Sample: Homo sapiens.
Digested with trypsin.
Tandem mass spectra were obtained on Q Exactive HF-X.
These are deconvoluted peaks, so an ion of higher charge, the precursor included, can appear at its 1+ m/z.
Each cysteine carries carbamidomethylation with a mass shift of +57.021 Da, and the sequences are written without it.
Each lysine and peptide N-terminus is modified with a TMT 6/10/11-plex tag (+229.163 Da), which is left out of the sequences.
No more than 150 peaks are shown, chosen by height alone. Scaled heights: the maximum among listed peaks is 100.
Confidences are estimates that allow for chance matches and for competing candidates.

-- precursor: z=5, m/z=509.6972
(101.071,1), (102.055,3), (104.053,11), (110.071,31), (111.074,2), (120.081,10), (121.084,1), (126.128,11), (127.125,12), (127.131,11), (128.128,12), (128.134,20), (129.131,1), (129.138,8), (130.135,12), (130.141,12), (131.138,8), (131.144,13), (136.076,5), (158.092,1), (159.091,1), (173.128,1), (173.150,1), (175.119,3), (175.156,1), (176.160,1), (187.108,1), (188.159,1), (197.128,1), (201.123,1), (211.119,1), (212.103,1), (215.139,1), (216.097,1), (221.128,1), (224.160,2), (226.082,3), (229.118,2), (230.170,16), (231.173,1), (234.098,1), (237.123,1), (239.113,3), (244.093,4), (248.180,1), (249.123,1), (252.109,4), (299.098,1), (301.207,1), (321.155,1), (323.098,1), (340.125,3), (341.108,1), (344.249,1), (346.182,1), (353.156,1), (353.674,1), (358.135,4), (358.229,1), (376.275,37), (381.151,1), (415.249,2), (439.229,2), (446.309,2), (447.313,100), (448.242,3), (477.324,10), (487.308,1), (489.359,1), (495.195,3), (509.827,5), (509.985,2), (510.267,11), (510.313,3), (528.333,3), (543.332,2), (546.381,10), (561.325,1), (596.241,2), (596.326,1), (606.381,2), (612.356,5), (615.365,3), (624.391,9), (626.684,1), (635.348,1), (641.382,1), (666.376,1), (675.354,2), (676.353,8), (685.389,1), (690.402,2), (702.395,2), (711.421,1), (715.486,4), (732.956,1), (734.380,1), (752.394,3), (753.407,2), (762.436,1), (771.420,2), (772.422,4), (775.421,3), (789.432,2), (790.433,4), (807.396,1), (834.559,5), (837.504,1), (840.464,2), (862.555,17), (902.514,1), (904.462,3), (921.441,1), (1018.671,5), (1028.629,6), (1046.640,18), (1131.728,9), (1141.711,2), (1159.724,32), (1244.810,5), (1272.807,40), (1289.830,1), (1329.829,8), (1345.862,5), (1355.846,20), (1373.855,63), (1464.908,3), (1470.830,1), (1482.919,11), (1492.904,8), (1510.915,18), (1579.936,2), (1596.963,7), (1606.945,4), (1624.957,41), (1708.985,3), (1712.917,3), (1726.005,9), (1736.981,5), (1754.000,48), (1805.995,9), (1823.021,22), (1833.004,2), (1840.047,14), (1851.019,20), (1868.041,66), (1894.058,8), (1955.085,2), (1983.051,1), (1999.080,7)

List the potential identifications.
AGKFPSLLTHNENMVAK
Est. probability: 99%

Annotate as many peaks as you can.
447.313 y2, 1868.041 b13, 1373.855 b9, 1754.000 b12, 1624.957 b11, 1272.807 b8, 376.275 y1, 1159.724 b7, 110.071 immonium H, 128.134 reporter ion, 1851.019 b13-NH3, 1355.846 b9-H2O, 1046.640 b6, 1510.915 b10, 862.555 b4, 230.170 tag ion, 1840.047 a13, 131.144 reporter ion, 128.128 reporter ion, 127.125 reporter ion, 130.135 reporter ion, 130.141 reporter ion, 104.053 immonium M, 1482.919 a10, 126.128 reporter ion, 127.131 reporter ion, 546.381 y3, 120.081 immonium F, 1131.728 a7, 1726.005 a12, 1492.904 b10-H2O, 131.138 reporter ion, 129.138 reporter ion, 1999.080 b14, 1596.963 a11, 1028.629 b6-H2O, 834.559 a4, 1736.981 b12-NH3, 1345.862 a9, 1244.810 a8, 715.486 b3, 252.109 internal HN, 358.135 internal NEN, 244.093 internal NE, 1606.945 b11-H2O, 102.055 immonium E, 495.195 internal HNEN, 239.113 internal TH, 226.082 internal NE-H2O, 340.125 internal NEN-H2O, 1141.711 b7-H2O, 224.160 y2++, 111.074 immonium H M+1, 211.119 internal TH-CO, 381.151 internal HNE, 353.156 internal THN, 231.173 tag ion M+1, 197.128 internal LT-H2O, 358.229 b2, 216.097 internal NE-CO, 121.084 immonium F M+1, 215.139 internal LT, 129.131 reporter ion, 301.207 b1, 173.128 internal SL-CO, 201.123 internal SL

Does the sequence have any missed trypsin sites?
Missed cleavages: 1; C-terminal to K3.